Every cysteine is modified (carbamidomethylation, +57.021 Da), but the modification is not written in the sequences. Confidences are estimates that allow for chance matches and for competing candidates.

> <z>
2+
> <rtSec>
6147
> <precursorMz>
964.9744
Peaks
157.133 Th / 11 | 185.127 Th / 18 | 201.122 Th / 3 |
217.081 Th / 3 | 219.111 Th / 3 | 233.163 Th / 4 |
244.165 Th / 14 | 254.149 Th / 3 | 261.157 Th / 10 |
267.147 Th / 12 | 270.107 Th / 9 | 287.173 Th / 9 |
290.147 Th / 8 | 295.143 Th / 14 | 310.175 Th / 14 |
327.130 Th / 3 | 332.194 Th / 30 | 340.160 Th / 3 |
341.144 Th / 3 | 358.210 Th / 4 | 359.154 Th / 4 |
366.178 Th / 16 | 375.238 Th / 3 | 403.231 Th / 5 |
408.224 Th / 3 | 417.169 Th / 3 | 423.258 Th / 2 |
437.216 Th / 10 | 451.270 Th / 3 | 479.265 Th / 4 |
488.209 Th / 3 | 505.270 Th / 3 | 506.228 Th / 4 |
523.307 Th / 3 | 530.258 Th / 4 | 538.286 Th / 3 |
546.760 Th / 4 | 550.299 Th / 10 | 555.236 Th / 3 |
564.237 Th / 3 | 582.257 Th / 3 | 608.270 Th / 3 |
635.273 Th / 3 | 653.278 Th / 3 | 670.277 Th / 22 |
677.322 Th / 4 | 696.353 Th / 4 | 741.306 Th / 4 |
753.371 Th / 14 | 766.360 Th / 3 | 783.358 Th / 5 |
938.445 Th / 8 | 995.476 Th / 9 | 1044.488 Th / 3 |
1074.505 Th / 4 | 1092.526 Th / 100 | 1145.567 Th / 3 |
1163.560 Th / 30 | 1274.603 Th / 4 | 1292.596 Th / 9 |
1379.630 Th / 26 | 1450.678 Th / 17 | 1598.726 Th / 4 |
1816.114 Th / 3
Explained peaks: y2 = 310.175, y3 = 423.258, y4 = 538.286, y6 = 696.353, y7 = 753.371, y9 = 938.445, y10 = 995.476, y11 = 1092.526, y11 2+ = 546.760, y12 = 1163.560, y13 = 1292.596, y14 = 1379.630, y15 = 1450.678, b2 = 185.127, b3 = 332.194, b4 = 479.265, b5 = 550.299, b7 = 766.360, y11-H2O = 1074.505, y12-H2O = 1145.567, y13-H2O = 1274.603, a2 = 157.133, a4 = 451.270, int SE = 217.081, int FA = 219.111, int IF-CO = 233.163, int IF = 261.157, int FF-CO = 267.147, int FF = 295.143, int PGGQ = 340.160, int ASEA = 359.154, int FFA = 366.178, int IFF = 408.224
Best hit: AIFFASEAPGGQGGTDIYK (confidence 99%)
Modifications: none; Chemical formula: C88H129N21O28; Mass error: +1.4 ppm; Explained intensity: 72%; Bond coverage: 14 of 18; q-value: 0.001

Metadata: The proteins underwent trypsin digestion. Acquisition was done on Q Exactive.